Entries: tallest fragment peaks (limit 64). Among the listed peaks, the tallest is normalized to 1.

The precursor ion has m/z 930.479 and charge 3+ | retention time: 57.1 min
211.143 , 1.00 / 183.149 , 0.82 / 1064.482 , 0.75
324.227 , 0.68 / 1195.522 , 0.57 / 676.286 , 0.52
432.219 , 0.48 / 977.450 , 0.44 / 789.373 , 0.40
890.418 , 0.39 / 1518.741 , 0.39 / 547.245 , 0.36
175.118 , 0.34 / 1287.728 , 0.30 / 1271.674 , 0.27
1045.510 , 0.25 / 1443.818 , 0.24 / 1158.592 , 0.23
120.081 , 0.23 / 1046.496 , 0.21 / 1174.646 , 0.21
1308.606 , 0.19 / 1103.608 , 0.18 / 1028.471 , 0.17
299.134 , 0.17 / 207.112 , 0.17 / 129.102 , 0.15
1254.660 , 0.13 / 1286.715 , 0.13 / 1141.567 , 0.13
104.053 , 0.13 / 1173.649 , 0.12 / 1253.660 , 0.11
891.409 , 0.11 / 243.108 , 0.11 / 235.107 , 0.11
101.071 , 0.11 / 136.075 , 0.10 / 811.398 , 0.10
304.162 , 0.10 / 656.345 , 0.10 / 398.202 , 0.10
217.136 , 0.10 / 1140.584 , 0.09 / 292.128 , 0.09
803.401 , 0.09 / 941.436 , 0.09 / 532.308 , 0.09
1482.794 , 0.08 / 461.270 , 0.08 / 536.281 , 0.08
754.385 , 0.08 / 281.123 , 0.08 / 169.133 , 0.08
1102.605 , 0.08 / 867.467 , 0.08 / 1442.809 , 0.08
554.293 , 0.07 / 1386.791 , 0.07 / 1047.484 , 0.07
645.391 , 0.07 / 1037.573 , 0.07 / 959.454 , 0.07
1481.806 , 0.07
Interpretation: SFGPGPLFNQILPLLMSSTLEDQER [99%]
Modifications: none
Monoisotopic mass: 2788.4106 Da
Intensity explained: 74%
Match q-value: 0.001
Measured neutral mass: 2788.415 Da
Assigned peaks:
211.143 , 1.00 internal PL / 183.149 , 0.82 internal PL-CO / 1064.482 , 0.75 y9
324.227 , 0.68 internal ILP / 1195.522 , 0.57 y10 / 676.286 , 0.52 y5
432.219 , 0.48 y3 / 977.450 , 0.44 y8 / 789.373 , 0.40 y6
890.418 , 0.39 y7 / 1518.741 , 0.39 y13 / 547.245 , 0.36 y4
175.118 , 0.34 y1 / 1287.728 , 0.30 ? / 1271.674 , 0.27 b12
1045.510 , 0.25 b10 / 1443.818 , 0.24 ? / 1158.592 , 0.23 b11
120.081 , 0.23 F immonium / 1046.496 , 0.21 ? / 1174.646 , 0.21 ?
1308.606 , 0.19 y11 / 1103.608 , 0.18 ? / 1028.471 , 0.17 b10-NH3
299.134 , 0.17 ? / 207.112 , 0.17 a2 / 129.102 , 0.15 ?
1254.660 , 0.13 b12-H2O iso1 / 1286.715 , 0.13 ? / 1141.567 , 0.13 b11-NH3
104.053 , 0.13 M immonium / 1173.649 , 0.12 ? / 1253.660 , 0.11 b12-H2O
891.409 , 0.11 ? / 243.108 , 0.11 internal NQ / 235.107 , 0.11 b2
101.071 , 0.11 Q immonium / 136.075 , 0.10 ? / 811.398 , 0.10 ?
304.162 , 0.10 y2 / 656.345 , 0.10 b7 / 398.202 , 0.10 ?
217.136 , 0.10 ? / 1140.584 , 0.09 b11-H2O / 292.128 , 0.09 b3
803.401 , 0.09 b8 / 941.436 , 0.09 ? / 532.308 , 0.09 ?
1482.794 , 0.08 ? / 461.270 , 0.08 ? / 536.281 , 0.08 ?
754.385 , 0.08 ? / 281.123 , 0.08 ? / 169.133 , 0.08 ?
1102.605 , 0.08 ? / 867.467 , 0.08 ? / 1442.809 , 0.08 ?
554.293 , 0.07 ? / 1386.791 , 0.07 ? / 1047.484 , 0.07 ?
645.391 , 0.07 ? / 1037.573 , 0.07 ? / 959.454 , 0.07 ?
1481.806 , 0.07 b14

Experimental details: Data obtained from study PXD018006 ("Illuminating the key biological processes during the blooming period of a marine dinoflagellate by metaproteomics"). Biological source: Prorocentrum donghaiense. Sample conditions: material: cells (field phytoplankton); setting: coastal sea, dinoflagellate bloom area; extract: tryptic peptides, high-pH reversed-phase fraction. The proteins had been digested by trypsin. The spectra come from Q Exactive HF, and fragmentation was by HCD.